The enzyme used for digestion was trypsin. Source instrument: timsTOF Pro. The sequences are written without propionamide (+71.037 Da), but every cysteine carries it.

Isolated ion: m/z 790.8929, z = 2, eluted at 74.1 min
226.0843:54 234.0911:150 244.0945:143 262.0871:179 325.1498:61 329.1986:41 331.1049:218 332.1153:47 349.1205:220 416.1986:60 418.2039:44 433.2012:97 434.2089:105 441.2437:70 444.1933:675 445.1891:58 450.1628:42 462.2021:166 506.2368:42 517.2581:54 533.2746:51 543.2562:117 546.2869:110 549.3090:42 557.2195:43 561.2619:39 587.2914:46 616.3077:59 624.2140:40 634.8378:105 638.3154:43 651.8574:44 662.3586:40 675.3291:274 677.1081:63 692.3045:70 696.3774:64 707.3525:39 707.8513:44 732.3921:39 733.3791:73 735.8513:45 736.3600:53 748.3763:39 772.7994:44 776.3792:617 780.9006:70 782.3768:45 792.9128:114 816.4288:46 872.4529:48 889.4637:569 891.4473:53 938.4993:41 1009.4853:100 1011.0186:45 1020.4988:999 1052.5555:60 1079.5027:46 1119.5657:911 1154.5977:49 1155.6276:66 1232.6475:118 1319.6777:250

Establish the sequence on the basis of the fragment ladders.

The precursor at m/z 790.8929, charge 2+, has a neutral mass of 1579.771 Da.

y ions: C-terminus first, starting mass water plus a proton (19.018):
y? 433.2012: +414.1834 = residues not identified by this step
y? 546.2869: +113.0857 = L/I
y? 675.3291: +129.0422 = E
y? 776.3792: +101.0501 = T
y? 889.4637: +113.0845 = L/I
y? 1020.4988: +131.0351 = M
y? 1119.5657: +99.0669 = V
y? 1232.6475: +113.0818 = L/I
y? 1319.6777: +87.0302 = S
Remainder from the last y ion to MH+: 261.10 = a mass that would fit F + N

b series, reading in from the N-terminus, initial value a proton (1.007):
b2 262.0871: +261.0798 = a mass that would fit C(+71.04) + S, or M(+15.99) + N
b3 349.1205: +87.0334 = S
b4 462.2021: +113.0816 = L/I
b5 561.2619: +99.0598 = V
b6 692.3045: +131.0426 = M

So far the sequence reads <261.0798>SLVMLTEL<414.1834>, with masses in place of the unread parts. I and L are not distinguished.

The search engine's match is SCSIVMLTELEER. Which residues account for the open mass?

Gap 261.0798 -> SC[Propionamide] (261.078)
Gap 414.1834 -> EER (414.186)
Peptide mass: 1579.759 Da (calculated).

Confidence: confident, 99%
Ions assigned: 433.2012 is y3 | 546.2869 is y4 | 675.3291 is y5 | 776.3792 is y6 | 889.4637 is y7 | 1020.4988 is y8 | 1119.5657 is y9 | 1232.6475 is y10 | 1319.6777 is y11 | 262.0871 is b2 | 349.1205 is b3 | 462.2021 is b4 | 561.2619 is b5 | 692.3045 is b6 | 872.4529 is y7-NH3 | 331.1049 is b3-H2O | 444.1933 is b4-H2O | 543.2562 is b5-H2O | 234.0911 is a2 | 434.2089 is a4 | 533.2746 is a5 | 782.3768 is prec-NH3++